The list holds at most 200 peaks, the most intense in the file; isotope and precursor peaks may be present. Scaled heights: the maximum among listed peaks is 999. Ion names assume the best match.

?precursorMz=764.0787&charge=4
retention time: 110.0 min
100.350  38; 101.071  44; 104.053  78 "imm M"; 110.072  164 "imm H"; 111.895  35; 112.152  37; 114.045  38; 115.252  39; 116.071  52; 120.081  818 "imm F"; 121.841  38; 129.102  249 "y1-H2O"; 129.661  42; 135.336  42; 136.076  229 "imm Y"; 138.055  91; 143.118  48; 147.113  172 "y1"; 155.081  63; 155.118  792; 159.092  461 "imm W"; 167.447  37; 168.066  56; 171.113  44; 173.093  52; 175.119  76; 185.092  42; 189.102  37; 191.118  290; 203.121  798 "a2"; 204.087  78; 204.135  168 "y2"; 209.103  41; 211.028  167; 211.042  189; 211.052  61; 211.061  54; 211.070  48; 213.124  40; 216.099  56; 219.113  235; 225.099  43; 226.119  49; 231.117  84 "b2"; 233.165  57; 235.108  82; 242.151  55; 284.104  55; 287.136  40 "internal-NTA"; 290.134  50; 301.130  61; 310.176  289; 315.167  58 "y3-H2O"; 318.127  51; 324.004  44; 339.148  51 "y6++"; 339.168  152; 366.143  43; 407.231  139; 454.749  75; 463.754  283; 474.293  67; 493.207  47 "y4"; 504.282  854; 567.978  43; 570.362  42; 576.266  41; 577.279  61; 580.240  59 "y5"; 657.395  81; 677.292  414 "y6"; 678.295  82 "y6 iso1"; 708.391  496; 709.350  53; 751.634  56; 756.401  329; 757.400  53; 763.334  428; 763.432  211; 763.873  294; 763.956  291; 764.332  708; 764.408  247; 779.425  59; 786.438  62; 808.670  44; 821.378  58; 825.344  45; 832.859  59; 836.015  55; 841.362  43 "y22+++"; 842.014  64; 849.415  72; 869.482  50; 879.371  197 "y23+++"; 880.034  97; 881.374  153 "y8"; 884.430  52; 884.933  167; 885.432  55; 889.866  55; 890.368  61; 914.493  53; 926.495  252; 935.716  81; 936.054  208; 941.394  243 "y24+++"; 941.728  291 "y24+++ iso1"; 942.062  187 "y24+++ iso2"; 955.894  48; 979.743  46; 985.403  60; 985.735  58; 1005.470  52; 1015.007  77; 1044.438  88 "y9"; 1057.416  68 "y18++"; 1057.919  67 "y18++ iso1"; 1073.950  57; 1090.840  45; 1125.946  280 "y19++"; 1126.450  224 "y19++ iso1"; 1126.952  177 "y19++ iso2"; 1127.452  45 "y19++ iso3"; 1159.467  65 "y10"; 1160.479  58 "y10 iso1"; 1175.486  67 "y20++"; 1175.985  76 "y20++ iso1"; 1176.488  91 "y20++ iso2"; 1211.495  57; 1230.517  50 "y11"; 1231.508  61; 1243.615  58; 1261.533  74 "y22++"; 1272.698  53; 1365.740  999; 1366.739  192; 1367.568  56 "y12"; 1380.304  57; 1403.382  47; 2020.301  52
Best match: VMWNTAVHSEFMHDHADYGFPSC(cam)EGK with an M+1 precursor
Confidence: fairly confident, 90%
Mods: carbamidomethylation on C23; Calculated monoisotopic mass: 3051.2738 Da; Explained intensity: 34%; Cleavages seen: 16 of 25; Protein match: Glutathione reductase, mitochondrial (GSR, P00390); Position in protein: 112-137; Taxon: Homo sapiens; Order not shown by the fragments: V1-M2, T5-A6, S9-D14, G19-F20, C23-E24

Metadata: This sample is of Homo sapiens origin. Proteins were digested with trypsin. Fragmentation = HCD.